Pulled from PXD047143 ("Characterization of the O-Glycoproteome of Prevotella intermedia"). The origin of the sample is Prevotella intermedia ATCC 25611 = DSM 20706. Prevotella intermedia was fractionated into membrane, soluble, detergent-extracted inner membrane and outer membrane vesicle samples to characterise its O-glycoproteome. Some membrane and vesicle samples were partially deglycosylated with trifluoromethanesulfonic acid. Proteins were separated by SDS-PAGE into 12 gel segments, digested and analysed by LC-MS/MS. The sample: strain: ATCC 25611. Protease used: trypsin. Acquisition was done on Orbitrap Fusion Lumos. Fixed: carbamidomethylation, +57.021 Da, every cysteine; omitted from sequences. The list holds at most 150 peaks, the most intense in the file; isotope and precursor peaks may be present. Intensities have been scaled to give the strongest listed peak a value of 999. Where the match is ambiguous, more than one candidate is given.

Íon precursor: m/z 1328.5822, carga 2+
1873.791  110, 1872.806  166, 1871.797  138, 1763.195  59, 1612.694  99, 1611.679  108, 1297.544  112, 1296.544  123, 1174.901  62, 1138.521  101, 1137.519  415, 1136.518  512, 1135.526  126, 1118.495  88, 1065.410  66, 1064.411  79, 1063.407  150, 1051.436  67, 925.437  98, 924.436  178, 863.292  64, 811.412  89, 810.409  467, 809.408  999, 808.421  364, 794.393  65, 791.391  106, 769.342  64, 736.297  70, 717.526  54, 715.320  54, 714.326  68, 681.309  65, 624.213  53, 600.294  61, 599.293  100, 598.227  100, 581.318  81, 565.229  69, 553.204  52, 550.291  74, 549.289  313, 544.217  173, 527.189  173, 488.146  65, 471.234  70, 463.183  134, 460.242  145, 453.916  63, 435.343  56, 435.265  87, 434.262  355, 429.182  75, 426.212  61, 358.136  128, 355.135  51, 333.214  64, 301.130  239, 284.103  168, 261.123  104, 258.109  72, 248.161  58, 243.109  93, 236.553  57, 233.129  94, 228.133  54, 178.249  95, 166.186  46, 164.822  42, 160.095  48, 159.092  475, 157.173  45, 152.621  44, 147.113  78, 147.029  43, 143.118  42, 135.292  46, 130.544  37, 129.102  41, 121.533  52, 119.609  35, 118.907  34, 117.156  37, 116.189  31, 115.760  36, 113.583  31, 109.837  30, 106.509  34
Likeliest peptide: AVWNQDAPYSDLCPDDPYN[+0.9840]TSVK 99%
Molecular formula: C116H166N28O42S; Matched intensity: 66%; Bond coverage: 13 of 22; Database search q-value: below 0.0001; Measured neutral mass: 2655.150 Da; Residues the ladder does not order: A1-N4, P8-Y9, S10-L12, P14-D15, P17-Y18, S21-V22
Interpreted peaks:
- y1+, 147.113
- y3+, 333.214
- y4+, 434.262
- y5+, 549.289
- y7+, 809.408
- y8+, 924.436
- y10+, 1136.518
- y11+, 1296.544
- y14+, 1611.679
- y16+, 1871.797
- b4+, 471.234
- b5+, 599.293
- b6+, 714.326
- y1-H2O+, 129.102
- y7-H2O+, 791.391
- y10-H2O+, 1118.495
- a2+, 143.118
- internal PY-CO, 233.129
- internal NQ, 243.109
- internal PY, 261.123
- internal WN, 301.130
- internal NQD, 358.136
- internal PYSD, 463.183
- internal CPDD, 488.146
- internal WNQD, 544.217
- internal PYSDLC, 736.297
- imm(W), 159.092
- imm(W) M+1, 160.095
- y4+ M+1, 435.265
- y5+ M+1, 550.291
- b5+ M+1, 600.294
- y7+ M+1, 810.409
- y7+ M+2, 811.412
- y8+ M+1, 925.437
- y10+ M+1, 1137.519
- y10+ M+2, 1138.521
- y11+ M+1, 1297.544
- y14+ M+1, 1612.694
- y16+ M+1, 1872.806